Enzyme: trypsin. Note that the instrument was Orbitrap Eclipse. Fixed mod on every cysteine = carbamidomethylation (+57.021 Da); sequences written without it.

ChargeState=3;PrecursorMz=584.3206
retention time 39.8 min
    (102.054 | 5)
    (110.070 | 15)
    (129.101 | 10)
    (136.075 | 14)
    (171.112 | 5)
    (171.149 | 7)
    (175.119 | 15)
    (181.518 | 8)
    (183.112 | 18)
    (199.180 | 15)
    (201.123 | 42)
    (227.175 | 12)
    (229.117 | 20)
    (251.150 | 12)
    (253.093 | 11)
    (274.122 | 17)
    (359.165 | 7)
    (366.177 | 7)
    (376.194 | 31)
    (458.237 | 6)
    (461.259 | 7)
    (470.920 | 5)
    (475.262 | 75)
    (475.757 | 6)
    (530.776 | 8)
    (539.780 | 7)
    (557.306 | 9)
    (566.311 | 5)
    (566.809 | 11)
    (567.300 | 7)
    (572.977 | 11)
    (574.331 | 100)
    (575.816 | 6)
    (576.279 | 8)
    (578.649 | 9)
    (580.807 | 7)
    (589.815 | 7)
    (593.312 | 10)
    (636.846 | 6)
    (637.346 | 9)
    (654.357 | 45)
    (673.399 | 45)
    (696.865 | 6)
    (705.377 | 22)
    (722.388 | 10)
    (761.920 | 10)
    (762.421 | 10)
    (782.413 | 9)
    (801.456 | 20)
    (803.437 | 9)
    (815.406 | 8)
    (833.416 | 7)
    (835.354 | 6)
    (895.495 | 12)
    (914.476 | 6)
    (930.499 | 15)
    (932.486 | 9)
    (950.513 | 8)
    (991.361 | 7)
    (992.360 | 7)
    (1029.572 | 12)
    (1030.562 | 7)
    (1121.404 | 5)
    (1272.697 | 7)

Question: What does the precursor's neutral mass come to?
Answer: 1749.940 Da [(m/z − 1.00728) × 3].

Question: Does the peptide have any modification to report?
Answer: Negative.

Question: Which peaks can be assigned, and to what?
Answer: y1 +R 175.12, y3 +SN 376.19, y4 +V 475.26, y5 +V 574.33, y6 +V 673.40, y7 +Q 801.46, y8 +E 930.50, y9 +V 1029.57, y11 +DK 1272.70, y11²⁺ 636.85, y12²⁺ +H 705.38, y13²⁺ +L 761.92, b2 +EV 229.12, b6 722.39, b9²⁺ +VEQ 539.78, y3-NH3 359.17, y4-NH3 458.24, y5-NH3 557.31, y12-NH3²⁺ 696.87, b5-H2O 576.28, b7-H2O 803.44, b8-H2O 932.49, b9-H2O²⁺ 530.78, a1 102.05, a2 201.12, precursor-NH3³⁺ 578.65, int LH 251.15, int HD 253.09, int LHD 366.18, immonium H 110.07, y11²⁺+i 637.35, y13²⁺+i 762.42

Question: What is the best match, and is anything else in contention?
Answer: EVLHDKVEQVVVSNR
Conf.: 99%

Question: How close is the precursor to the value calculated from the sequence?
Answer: The error is +1.5 ppm, given a calculated m/z of 584.3197.

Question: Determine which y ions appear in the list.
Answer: y1, y3, y4, y5, y6, y7, y8, y9, y11, y12 and y13.

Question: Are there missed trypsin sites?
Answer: Cleavage was missed after K6, for a total of 1.

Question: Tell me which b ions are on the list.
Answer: b2, b6 and b9.